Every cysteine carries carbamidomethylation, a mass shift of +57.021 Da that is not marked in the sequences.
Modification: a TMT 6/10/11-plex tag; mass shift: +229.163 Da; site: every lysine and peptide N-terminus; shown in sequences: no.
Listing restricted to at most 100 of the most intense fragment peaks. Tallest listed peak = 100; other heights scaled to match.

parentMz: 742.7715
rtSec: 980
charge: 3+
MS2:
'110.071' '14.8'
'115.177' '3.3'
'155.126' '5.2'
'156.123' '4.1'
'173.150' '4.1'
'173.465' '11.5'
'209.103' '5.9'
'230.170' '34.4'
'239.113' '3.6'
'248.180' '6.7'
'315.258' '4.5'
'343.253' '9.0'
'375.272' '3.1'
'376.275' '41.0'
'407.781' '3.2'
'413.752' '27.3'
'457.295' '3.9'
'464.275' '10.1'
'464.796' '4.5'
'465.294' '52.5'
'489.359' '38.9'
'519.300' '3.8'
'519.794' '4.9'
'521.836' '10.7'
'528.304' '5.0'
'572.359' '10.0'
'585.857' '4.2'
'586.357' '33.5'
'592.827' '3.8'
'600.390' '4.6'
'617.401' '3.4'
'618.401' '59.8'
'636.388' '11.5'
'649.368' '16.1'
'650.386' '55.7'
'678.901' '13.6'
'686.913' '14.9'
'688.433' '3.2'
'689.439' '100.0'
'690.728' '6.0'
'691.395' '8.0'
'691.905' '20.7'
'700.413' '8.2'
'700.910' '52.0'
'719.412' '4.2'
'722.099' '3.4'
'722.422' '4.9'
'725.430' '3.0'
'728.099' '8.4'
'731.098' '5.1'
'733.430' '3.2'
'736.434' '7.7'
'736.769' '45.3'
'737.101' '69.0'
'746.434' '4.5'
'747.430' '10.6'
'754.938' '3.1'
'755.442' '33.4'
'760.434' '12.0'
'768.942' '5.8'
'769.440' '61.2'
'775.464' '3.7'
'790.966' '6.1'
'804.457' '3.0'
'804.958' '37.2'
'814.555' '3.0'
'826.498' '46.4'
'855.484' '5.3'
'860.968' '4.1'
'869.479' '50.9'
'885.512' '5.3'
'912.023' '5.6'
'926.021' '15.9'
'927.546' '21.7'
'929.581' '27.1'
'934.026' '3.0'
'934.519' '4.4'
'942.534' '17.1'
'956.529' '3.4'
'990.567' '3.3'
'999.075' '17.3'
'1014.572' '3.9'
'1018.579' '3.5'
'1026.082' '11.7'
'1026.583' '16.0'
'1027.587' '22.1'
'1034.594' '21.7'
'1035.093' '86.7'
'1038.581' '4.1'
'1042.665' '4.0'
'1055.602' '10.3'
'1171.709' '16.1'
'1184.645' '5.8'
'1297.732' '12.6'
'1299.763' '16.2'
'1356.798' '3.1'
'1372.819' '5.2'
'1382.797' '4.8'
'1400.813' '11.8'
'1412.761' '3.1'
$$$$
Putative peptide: LNKDLEQTHAEIK (0.99)
Theoretical neutral mass: 2225.2988 Da; Precursor mass error: -2.8 ppm; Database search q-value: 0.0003; Protein: Putative GTP binding protein (CTHT_0061230, G0SF92); Residues: 353-365; Species: Chaetomium thermophilum; Neutral mass: 2225.293 Da; Order not fixed by the main ion series: none
What each peak is: {"689.439": "y4", "737.101": "prec-NH3³⁺", "769.440": "b9²⁺", "618.401": "y3", "650.386": "b7²⁺", "465.294": "b4²⁺", "700.910": "b8²⁺", "869.479": "b11²⁺", "826.498": "y5", "736.769": "prec-H2O³⁺", "376.275": "y1", "489.359": "y2", "804.958": "b10²⁺", "230.170": "whole tag", "586.357": "b6²⁺", "413.752": "y5²⁺", "929.581": "b4", "927.546": "y6", "691.905": "b8-H2O²⁺", "942.534": "y12²⁺", "1299.763": "b7", "1171.709": "b6", "649.368": "y9²⁺", "926.021": "b12²⁺", "110.071": "immonium H", "1297.732": "y9", "760.434": "b9-H2O²⁺", "1400.813": "b8", "521.836": "b5²⁺", "1055.602": "y7", "464.275": "y6²⁺", "343.253": "b1", "209.103": "HA internal", "1184.645": "y8", "885.512": "y11²⁺", "1372.819": "a8", "528.304": "y7²⁺", "519.794": "y7-NH3²⁺", "1382.797": "b8-H2O", "600.390": "y3-H2O", "315.258": "a1", "934.519": "y12-NH3²⁺ isotope", "1038.581": "y7-NH3", "860.968": "b11-NH3²⁺", "1042.665": "b5", "457.295": "b2", "592.827": "y8²⁺", "519.300": "y7-H2O²⁺", "239.113": "TH internal", "407.781": "b3²⁺", "1412.761": "y10", "814.555": "b3", "934.026": "y12-NH3²⁺"}

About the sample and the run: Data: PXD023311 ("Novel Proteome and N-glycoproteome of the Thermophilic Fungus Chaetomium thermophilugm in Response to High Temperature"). The sample was taken from Thermochaetoides thermophila. Cleaved with trypsin. Spectra from Q Exactive Plus, fragmentation method HCD.